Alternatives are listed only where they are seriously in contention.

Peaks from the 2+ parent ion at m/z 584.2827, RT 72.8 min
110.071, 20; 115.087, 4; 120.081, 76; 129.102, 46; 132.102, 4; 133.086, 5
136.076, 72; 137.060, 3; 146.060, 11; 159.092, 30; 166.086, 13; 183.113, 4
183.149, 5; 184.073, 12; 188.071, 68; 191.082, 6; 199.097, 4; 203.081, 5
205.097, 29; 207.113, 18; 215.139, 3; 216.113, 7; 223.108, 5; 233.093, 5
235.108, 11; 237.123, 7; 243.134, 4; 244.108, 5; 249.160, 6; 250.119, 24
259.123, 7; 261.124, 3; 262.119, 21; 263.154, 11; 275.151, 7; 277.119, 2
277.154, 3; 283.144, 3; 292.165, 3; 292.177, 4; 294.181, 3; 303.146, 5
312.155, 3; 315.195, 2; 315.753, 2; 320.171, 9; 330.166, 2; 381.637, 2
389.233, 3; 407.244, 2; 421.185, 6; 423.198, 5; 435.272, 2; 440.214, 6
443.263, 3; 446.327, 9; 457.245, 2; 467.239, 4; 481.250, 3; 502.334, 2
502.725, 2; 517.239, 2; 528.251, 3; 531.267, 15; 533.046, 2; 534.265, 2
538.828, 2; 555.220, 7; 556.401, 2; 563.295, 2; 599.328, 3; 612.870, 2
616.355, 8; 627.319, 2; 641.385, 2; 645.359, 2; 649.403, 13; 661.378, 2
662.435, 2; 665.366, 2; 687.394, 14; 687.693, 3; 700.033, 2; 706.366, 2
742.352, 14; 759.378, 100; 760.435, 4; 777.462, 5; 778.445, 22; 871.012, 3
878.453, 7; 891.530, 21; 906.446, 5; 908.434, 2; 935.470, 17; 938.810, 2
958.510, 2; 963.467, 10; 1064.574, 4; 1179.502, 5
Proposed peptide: RYPNLDFGW
Assignment confidence: confident
Theoretical neutral mass: 1166.5509 Da
Error: -0.0 ppm
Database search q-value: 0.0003
Order not shown by the fragments: R1-Y2, P3-N4, L5-D6
Peak assignments: y1 +W 205.097, y2 +G 262.119, b2 +RY 320.171, b4 +PN 531.267, b6 +LD 759.378, b7 +F 906.446, b8 +G 963.467, y2-H2O 244.108, b2-NH3 303.146, b5-NH3 627.319, b6-NH3 742.352, a2 292.177, a3 389.233, a7 878.453, a8 935.470, int. YP 261.124, int. PNLD 440.214, imm F 120.081, imm Y 136.076, imm W 159.092
Probably co-isolated: NYIEFTRIL, charge 2, m/z 584.82; its peaks: y1 132.102, y4 502.334, y5 649.403, y6 778.445, y7 891.530

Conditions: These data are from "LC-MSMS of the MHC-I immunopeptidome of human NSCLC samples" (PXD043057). Species sampled: Homo sapiens. Sample details: material: lung tumor tissue; clinical group: non-small cell lung carcinoma; extract: MHC class I immunoprecipitation (W6/32), eluted peptides. Sample preparation did not include digestion with a protease. What were the spectra measured on? orbitrap.